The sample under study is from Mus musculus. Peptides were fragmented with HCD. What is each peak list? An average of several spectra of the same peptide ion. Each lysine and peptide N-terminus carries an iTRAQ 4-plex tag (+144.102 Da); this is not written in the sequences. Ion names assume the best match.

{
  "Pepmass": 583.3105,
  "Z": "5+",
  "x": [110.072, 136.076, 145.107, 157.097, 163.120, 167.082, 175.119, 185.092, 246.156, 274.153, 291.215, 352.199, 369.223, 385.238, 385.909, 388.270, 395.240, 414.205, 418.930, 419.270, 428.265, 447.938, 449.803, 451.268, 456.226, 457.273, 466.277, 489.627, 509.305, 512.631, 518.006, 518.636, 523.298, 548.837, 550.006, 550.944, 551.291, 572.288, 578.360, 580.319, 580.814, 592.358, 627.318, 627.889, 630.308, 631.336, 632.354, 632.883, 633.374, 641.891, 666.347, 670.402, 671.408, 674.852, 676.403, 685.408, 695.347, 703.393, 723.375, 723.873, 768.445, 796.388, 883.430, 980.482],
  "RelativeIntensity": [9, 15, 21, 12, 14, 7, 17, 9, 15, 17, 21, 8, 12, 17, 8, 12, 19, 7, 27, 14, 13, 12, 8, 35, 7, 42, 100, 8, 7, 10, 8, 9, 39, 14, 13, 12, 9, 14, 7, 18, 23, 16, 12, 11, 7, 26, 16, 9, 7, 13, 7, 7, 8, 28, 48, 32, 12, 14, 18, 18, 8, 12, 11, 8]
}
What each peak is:
175.119: y1+
369.223: y3+
466.277: y4+
572.288: y10++
274.153: b1+
548.837: b7++
592.358: b8++
395.240: b8+++
641.891: b9++
428.265: b9+++
685.408: b10++
457.273: b10+++
489.627: b11+++
518.636: b12+++
352.199: y3-NH3+
632.354: y6-H3PO4+
523.298: y10-H3PO4++
580.814: y11-H3PO4++
631.336: y12-H3PO4++
674.852: y13-H3PO4++
723.375: y14-H3PO4++
632.883: b9-H2O++
633.374: b9-NH3++
676.403: b10-H2O++
768.445: b12-H2O++
246.156: a1+
157.097: internal PS-CO
167.082: internal PS-H2O
185.092: internal PS
145.107: cleaved tag
723.873: y14-H3PO4++ 13C
Matches:
1. EPSRKPLSVSPSTDGLRSPS[Phospho]PPPR (good)
2. EPSRKPLSVSPSTDGLRS[Phospho]PSPPPR (speculative)
Same sequence; the site is what is uncertain.
Modified residues: phosphorylation on S20
Molecular formula: C117[13C]6H207N36[15N]2O41P
Theoretical neutral mass: 2911.5161 Da
Intensity explained: 61%
Bonds covered: 11 of 23
Order taken from the database: P2-L7, T13-D14, G15-S20